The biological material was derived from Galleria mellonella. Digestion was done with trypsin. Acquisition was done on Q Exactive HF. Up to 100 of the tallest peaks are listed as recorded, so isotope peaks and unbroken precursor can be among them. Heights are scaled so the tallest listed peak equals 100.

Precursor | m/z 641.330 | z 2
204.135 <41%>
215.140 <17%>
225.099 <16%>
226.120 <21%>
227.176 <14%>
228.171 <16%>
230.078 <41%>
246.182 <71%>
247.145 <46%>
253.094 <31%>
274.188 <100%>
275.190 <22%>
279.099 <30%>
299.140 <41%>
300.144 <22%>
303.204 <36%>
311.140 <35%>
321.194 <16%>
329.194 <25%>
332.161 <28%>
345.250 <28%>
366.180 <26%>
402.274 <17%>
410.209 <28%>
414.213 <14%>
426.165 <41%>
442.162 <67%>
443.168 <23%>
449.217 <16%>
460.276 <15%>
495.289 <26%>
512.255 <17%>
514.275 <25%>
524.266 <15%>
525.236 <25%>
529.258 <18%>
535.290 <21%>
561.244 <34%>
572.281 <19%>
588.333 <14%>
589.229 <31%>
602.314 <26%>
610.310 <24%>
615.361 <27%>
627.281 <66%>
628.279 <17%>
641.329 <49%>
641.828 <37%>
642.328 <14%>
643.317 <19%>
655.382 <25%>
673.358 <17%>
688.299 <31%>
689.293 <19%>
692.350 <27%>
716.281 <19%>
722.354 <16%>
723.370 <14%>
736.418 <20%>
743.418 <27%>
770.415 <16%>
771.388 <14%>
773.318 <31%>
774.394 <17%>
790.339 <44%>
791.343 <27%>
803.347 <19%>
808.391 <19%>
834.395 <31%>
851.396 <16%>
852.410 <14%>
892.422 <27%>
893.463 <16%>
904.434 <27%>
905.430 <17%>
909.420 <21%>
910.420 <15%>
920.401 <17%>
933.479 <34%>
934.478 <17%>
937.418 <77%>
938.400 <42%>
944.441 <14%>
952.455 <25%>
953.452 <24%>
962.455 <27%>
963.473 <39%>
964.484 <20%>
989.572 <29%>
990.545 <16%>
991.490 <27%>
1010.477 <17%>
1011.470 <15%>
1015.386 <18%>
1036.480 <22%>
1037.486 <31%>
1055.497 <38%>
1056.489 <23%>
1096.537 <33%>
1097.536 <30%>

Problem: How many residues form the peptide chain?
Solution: Number of residues: 9.

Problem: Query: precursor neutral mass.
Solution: 1280.645 Da, obtained as 2 × (m/z − 1.00728).

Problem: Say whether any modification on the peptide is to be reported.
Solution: Yes, this peptide has carbamidomethylation on K1.

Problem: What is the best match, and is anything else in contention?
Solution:
1. K[+57.0215]YYDYFVVK (85%)

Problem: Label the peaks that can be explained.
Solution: 937.418: b6, 246.182: y2, 442.162: internal YYD, 627.281: b4, 641.329: precursor^2+, 790.339: b5, 426.165: internal DYF, 641.828: precursor^2+ isotope, 933.479: y7, 1096.537: y8, 589.229: internal YDYF, 773.318: b5-NH3, 1097.536: y8 isotope, 345.250: y3, 332.161: b2-NH3, 410.209: internal YFV, 791.343: b5 isotope, 525.236: internal DYFV, 655.382: y5, 443.168: internal YYD isotope, 1036.480: b7, 909.420: a6, 934.478: y7 isotope, 920.401: b6-NH3, 512.255: b3, 628.279: b4 isotope, 770.415: y6, 321.194: a2, 228.171: y2-H2O, 910.420: a6 isotope, 642.328: precursor^2+ 2nd isotope

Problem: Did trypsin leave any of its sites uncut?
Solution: Missed cleavages: none.

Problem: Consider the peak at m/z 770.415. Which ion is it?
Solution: The identity of the m/z 770.415 peak is y6: the last 6 residues (DYFVVK), charge 1+.

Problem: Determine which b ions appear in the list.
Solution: b3, b4, b5, b6 and b7.